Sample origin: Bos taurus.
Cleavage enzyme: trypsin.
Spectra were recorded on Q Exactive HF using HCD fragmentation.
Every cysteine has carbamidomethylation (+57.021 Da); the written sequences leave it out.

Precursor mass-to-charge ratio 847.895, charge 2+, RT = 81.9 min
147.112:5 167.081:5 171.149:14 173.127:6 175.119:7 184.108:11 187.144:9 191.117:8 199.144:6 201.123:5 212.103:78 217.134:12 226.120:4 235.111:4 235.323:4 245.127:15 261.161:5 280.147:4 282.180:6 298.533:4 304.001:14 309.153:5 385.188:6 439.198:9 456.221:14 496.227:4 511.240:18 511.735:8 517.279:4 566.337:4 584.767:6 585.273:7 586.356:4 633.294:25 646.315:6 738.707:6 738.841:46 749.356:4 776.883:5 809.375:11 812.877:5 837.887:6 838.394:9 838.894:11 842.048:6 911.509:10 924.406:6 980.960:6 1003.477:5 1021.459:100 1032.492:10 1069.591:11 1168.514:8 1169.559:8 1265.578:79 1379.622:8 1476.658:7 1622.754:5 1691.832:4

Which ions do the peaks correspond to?
y1 (175.119), y6 (646.315), y7 (809.375), y8 (924.406), y9 (1021.459), y10^2 (584.767), y11 (1265.578), y11^2 (633.294), y12 (1379.622), y13^2 (738.841), a2 (191.117), prec-H2O^2 (838.894), int PN-CO (184.108), int PN (212.103), int FP-CO (217.134), int FP (245.127), int PNP (309.153), int FPNP (456.221), y10^2 iso1 (585.273)

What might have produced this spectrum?
AFPNPFPDYEAAAER
Probability: 99%

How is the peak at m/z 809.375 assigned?
The peak at m/z 809.375 is assigned to y7, which represents the last 7 residues (YEAAAER), charge 1+.

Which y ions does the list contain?
y1, y6, y7, y8, y9, y10, y11, y12 and y13.